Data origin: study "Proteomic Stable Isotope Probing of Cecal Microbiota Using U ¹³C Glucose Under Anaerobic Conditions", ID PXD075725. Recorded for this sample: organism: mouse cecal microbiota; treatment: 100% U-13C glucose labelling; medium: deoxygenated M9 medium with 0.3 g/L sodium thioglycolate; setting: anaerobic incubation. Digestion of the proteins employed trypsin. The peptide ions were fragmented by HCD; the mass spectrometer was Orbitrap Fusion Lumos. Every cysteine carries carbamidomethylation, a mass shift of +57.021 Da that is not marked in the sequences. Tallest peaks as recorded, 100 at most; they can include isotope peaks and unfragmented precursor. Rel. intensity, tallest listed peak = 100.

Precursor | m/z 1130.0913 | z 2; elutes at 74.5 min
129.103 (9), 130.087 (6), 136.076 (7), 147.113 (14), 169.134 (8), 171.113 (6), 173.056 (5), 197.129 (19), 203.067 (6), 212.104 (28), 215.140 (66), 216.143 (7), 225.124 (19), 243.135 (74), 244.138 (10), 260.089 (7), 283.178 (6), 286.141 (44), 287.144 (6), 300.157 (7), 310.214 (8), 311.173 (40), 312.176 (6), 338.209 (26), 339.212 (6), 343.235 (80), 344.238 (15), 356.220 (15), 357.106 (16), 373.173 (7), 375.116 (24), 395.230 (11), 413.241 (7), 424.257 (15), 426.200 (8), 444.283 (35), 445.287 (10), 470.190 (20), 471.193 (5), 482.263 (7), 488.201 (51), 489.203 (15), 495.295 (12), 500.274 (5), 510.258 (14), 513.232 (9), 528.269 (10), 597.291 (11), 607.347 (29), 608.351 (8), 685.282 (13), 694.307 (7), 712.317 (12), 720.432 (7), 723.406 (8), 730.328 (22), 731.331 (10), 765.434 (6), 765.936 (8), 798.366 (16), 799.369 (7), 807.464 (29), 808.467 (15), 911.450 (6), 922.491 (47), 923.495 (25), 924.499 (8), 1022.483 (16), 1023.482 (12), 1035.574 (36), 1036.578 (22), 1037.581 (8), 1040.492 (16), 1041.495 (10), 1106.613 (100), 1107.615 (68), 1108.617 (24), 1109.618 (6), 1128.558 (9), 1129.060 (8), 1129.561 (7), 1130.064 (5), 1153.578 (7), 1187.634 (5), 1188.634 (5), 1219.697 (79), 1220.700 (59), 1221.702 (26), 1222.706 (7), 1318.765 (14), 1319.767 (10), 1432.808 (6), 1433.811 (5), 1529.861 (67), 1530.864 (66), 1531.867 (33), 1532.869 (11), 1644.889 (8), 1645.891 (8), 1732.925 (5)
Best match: ELLGDSDPNVIAIDSIYTPVK (0.99)
Mods: none
Formula: C101H163N23O35
Calculated monoisotopic mass: 2258.1682 Da
Explained intensity: 87%
Bond coverage: 18 of 20
Observed mass: 2258.168 Da
Order not shown by the fragments: E1-L2, P19-V20
What each peak is: 129.103 [y1-H2O] | 130.087 [y1-NH3] | 136.076 [Imm-Y] | 147.113 [y1] | 169.134 [internal PV-CO] | 171.113 [internal LG] | 173.056 [internal GD] | 197.129 [internal PV] | 203.067 [internal DS] | 212.104 [internal PN] | 215.140 [a2] | 216.143 [a2 M+1] | 225.124 [b2-H2O] | 243.135 [b2] | 244.138 [b2 M+1] | 260.089 [internal GDS] | 286.141 [internal LGD] | 287.144 [internal LGD M+1] | 300.157 [internal AID] | 311.173 [internal PNV] | 312.176 [internal PNV M+1] | 338.209 [b3-H2O] | 339.212 [b3-H2O M+1] | 343.235 [y3] | 344.238 [y3 M+1] | 356.220 [b3] | 373.173 [internal LGDS] | 375.116 [internal GDSD] | 395.230 [b4-H2O] | 413.241 [b4] | 424.257 [internal PNVI] | 426.200 [internal DPNV] | 444.283 [y4] | 445.287 [y4 M+1] | 495.295 [internal PNVIA] | 500.274 [a5] | 510.258 [b5-H2O] | 528.269 [b5] | 597.291 [b6-H2O] | 607.347 [y5] | 608.351 [y5 M+1] | 712.317 [b7-H2O] | 720.432 [y6] | 730.328 [b7] | 731.331 [b7 M+1] | 765.434 [y14^2] | 765.936 [y14^2 M+1] | 807.464 [y7] | 808.467 [y7 M+1] | 922.491 [y8] | 923.495 [y8 M+1] | 924.499 [y8 M+2] | 1022.483 [b10-H2O] | 1023.482 [b10-H2O M+1] | 1035.574 [y9] | 1036.578 [y9 M+1] | 1037.581 [y9 M+2] | 1040.492 [b10] | 1041.495 [b10 M+1] | 1106.613 [y10] | 1107.615 [y10 M+1] | 1108.617 [y10 M+2] | 1109.618 [y10 M+3] | 1153.578 [b11] | 1219.697 [y11] | 1220.700 [y11 M+1] | 1221.702 [y11 M+2] | 1222.706 [y11 M+3] | 1318.765 [y12] | 1319.767 [y12 M+1] | 1432.808 [y13] | 1433.811 [y13 M+1] | 1529.861 [y14] | 1530.864 [y14 M+1] | 1531.867 [y14 M+2] | 1532.869 [y14 M+3] | 1644.889 [y15] | 1645.891 [y15 M+1]